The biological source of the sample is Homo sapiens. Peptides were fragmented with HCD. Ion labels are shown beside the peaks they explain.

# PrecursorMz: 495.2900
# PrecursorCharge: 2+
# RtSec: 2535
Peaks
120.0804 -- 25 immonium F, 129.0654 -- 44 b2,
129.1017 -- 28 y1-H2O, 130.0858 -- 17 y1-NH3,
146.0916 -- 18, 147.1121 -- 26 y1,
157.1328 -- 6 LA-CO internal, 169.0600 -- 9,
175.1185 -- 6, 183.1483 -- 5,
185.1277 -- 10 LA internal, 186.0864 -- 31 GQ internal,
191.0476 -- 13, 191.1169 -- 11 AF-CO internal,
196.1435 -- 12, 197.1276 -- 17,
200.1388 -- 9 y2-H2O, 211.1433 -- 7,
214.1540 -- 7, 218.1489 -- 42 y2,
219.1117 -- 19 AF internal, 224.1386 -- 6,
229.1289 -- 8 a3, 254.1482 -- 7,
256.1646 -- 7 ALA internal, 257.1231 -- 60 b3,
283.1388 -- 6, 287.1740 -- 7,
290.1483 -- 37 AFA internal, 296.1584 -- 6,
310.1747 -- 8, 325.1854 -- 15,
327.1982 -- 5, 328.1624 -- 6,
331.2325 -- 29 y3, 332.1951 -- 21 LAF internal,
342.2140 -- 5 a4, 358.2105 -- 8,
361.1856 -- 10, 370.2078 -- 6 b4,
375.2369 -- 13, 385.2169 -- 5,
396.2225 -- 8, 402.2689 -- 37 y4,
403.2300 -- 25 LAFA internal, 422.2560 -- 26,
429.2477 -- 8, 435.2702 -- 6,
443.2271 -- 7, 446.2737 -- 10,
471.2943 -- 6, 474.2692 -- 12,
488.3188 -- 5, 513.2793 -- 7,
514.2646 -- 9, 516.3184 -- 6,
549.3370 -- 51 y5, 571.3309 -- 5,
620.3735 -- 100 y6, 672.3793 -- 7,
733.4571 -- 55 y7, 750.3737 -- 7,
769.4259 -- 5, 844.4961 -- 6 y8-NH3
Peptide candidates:
1. AGQLAFALAK (confidence 99%)
Modified residues: none; Error: -5.2 ppm; Share of listed intensity explained: 68%; Bonds covered: 8 of 9; From protein: Pyrroline-5-carboxylate reductase 1, mitochondrial (PYCR1, P32322); Location: 8-17; Species: Homo sapiens; Neutral mass: 988.565 Da; Order not fixed by the main ion series: A1-G2